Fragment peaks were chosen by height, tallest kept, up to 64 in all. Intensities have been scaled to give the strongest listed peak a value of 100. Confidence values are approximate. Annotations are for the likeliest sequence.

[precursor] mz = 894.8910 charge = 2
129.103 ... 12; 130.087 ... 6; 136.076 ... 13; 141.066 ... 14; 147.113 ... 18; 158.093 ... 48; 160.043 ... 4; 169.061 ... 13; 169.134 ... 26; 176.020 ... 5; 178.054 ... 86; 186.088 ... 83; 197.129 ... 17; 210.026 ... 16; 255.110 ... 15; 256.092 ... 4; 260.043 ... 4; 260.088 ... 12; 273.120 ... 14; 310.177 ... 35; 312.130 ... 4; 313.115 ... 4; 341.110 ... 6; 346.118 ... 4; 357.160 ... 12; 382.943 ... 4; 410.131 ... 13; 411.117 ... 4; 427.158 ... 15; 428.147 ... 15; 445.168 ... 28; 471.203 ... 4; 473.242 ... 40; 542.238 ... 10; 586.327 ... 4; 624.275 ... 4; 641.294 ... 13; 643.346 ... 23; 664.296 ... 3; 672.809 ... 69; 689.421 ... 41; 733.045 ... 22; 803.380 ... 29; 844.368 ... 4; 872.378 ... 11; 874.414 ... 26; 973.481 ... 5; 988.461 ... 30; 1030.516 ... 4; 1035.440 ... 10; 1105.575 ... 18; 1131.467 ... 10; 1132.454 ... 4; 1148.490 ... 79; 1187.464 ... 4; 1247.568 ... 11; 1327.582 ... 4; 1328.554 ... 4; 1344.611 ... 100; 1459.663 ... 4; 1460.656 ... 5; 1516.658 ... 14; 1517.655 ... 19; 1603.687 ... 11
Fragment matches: 147.113 y1, 310.177 y2, 473.242 y3, 586.327 y4, 643.346 y5, 803.380 y6, 874.414 y7, 988.461 y8, 1148.490 y9, 1247.568 y10, 624.275 y10(2+), 1344.611 y11, 672.809 y11(2+), 1516.658 y13, 1603.687 y14, 186.088 b2, 273.120 b3, 445.168 b5, 641.294 b7, 129.103 y1-H2O, 130.087 y1-NH3, 1131.467 y9-NH3, 1327.582 y11-NH3, 664.296 y11-NH3(2+), 169.061 b2-NH3, 255.110 b3-H2O, 256.092 b3-NH3, 312.130 b4-H2O, 313.115 b4-NH3, 427.158 b5-H2O, 428.147 b5-NH3, 158.093 a2, 169.134 int. PV-CO, 197.129 int. PV, 260.088 int. SGD, 346.118 int. C[Carbamidomethyl]NA, 357.160 int. PVC[Carbamidomethyl], 471.203 int. PVC[Carbamidomethyl]N, 542.238 int. PVC[Carbamidomethyl]NA, 136.076 imm(Y), 1517.655 y13 M+1
Best match: NASGDPVC[Carbamidomethyl]NAC[Carbamidomethyl]GLYYK (99%)
PTMs: carbamidomethylation on C8 and carbamidomethylation on C11 | Error: +3.8 ppm | Explained intensity: 76% | Bond coverage: 13 of 15 | Protein match: Erythroid transcription factor (GATA1, P15976) | Precursor neutral mass: 1787.767 Da

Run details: Sample from Homo sapiens. Peptides were generated by digestion with trypsin. Fragmentation was done with HCD.